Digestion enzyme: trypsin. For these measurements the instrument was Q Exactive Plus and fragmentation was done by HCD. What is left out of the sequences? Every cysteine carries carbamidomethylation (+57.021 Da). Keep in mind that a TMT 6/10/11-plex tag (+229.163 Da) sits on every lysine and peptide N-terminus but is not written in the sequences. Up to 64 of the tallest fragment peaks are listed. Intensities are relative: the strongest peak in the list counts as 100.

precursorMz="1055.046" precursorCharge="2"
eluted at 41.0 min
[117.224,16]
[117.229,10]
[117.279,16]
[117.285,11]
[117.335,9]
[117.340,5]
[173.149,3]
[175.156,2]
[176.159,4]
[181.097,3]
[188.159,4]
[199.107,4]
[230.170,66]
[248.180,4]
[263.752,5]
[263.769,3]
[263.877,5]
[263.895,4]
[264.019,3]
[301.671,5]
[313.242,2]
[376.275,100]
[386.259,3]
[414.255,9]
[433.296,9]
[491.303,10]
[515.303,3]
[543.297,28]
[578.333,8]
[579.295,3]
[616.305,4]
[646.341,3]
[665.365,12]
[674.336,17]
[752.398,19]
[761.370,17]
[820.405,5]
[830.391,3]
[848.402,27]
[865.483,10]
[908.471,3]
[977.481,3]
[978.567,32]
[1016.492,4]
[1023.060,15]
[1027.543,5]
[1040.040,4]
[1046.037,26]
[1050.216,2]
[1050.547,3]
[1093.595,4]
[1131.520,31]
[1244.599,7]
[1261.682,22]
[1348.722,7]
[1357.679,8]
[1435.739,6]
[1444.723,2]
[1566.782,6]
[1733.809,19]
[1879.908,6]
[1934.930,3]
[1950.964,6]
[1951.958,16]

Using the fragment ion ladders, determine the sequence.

Precursor m/z 1055.046 at 2+ works out to 2108.077 Da neutral mass.

y series, C-terminal residue first, counted from water plus a proton (19.018):
y1 376.275: +357.257 = K(+229.16)
y2 491.303: +115.028 = D
y3 578.333: +87.030 = S
y4 665.365: +87.032 = S
y5 752.398: +87.033 = S
y6 865.483: +113.085 = L/I
y7 978.567: +113.084 = L/I
y8 1093.595: +115.028 = D
y10 1261.682: +168.087 = a gap that may be A + P (this step gives no order)
y11 1348.722: +87.040 = S
y12 1435.739: +87.017 = S
y13 1566.782: +131.043 = M
Gap between the last y ion and the whole peptide (MH+): 542.30 = an unassigned stretch

b ions read from the N-terminal end; the starting point is a proton (1.007):
b2 414.255: +413.248 = a gap that may be P + S, after taking off the terminal +229.16 (this step gives no order)
b3 543.297: +129.042 = E
b4 674.336: +131.039 = M
b5 761.370: +87.034 = S
b6 848.402: +87.032 = S
b8 1016.492: +168.090 = a gap that may be A + P (this step gives no order)
b9 1131.520: +115.028 = D
b10 1244.599: +113.079 = L/I
b11 1357.679: +113.080 = L/I
b12 1444.723: +87.044 = S
b(n) 1733.809: +289.086 = a gap that may be C(+57.02) + E (this step gives no order)
From the last b ion to the whole peptide (MH+ - H2O): 357.27 = K(+229.16)

These singly charged ions give only part of the sequence: <413.248>EMSS<168.090>DLLSSSDK. Mass does not tell L from I, so L stands for either.

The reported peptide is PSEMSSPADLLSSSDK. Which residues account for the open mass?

The gap of 413.248 is (tmt)-PS, calculated 413.248.
The gap of 168.090 is PA, calculated 168.090.
The peptide's calculated mass is 2108.071 Da.

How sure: very strong
Fragment annotation:
y1	376.275
intact tag	230.170
y7	978.567
b9	1131.520
b3	543.297
b6	848.402
prec-H2O(2+)	1046.037
y10	1261.682
b15	1733.809
y5	752.398
b5	761.370
b4	674.336
y4	665.365
y6	865.483
y2	491.303
b2	414.255
y3	578.333
b11	1357.679
y11	1348.722
b10	1244.599
y12	1435.739
y13	1566.782
a6	820.405
y8	1093.595
b8	1016.492
b6-H2O	830.391
a3	515.303
a4	646.341
a2	386.259
b12	1444.723